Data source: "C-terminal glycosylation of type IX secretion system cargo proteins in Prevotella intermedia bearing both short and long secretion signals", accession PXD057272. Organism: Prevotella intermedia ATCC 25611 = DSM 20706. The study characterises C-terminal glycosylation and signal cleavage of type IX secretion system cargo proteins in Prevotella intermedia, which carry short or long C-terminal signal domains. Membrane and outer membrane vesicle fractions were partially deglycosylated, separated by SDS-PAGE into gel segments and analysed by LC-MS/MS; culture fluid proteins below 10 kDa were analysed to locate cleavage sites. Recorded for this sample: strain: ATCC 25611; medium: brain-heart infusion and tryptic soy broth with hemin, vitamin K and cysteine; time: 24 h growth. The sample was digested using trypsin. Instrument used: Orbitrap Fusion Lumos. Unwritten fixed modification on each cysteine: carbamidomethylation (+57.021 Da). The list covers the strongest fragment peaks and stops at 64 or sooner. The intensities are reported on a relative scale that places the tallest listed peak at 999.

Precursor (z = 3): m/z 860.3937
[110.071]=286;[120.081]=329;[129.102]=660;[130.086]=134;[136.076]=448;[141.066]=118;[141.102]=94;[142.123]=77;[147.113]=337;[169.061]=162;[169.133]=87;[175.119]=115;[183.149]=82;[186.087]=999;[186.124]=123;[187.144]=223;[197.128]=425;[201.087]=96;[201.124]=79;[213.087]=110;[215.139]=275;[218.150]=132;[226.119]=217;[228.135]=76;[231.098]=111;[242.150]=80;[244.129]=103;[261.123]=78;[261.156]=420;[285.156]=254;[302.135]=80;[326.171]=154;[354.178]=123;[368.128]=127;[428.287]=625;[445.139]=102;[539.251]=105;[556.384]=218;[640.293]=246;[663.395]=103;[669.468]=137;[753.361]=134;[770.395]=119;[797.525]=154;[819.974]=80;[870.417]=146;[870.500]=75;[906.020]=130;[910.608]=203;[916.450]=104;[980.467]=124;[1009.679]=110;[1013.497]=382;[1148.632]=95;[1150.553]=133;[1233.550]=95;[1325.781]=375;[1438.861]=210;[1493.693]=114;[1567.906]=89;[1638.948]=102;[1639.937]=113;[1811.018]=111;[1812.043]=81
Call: LTEEM[Oxidation]GYFVDLDHPYITYDNK, probability 99%
Modified residues: oxidation on M5
Error: +0.7 ppm
Intensity explained: 45%
Cleavages seen: 12 of 20
Source protein: Isoleucine--tRNA ligase (ileS, A0A2D3L9S9)
Protein positions: 141-161
Taxon: Prevotella intermedia
Precursor neutral mass: 2578.159 Da
Ion assignments:
110.071  Imm-H
120.081  Imm-F
129.102  y1-18
130.086  y1-17
136.076  Imm-Y
147.113  y1
187.144  a2
197.128  b2-18
215.139  b2
244.129  y2-17
261.123  y4-18^2+
261.156  y2
326.171  b3-18
368.128  internal M[Oxidation]GY
539.251  y4
640.293  y5
870.417  y14^2+
916.450  y7
980.467  y16^2+
1013.497  y8
1150.553  y9
1233.550  y20^2+
1493.693  y12
Likely interfering peptide: ANVSNGNIATAEISNDVLQLKPLAK [z=3] - b2 186.087, y2 218.150, b3 285.156, y4 428.287, y5 556.384, y6 669.468, y7 797.525, y8 910.608, y9 1009.679, y12 1325.781, y13 1438.861, y14 1567.906, y15 1638.948, y17 1811.018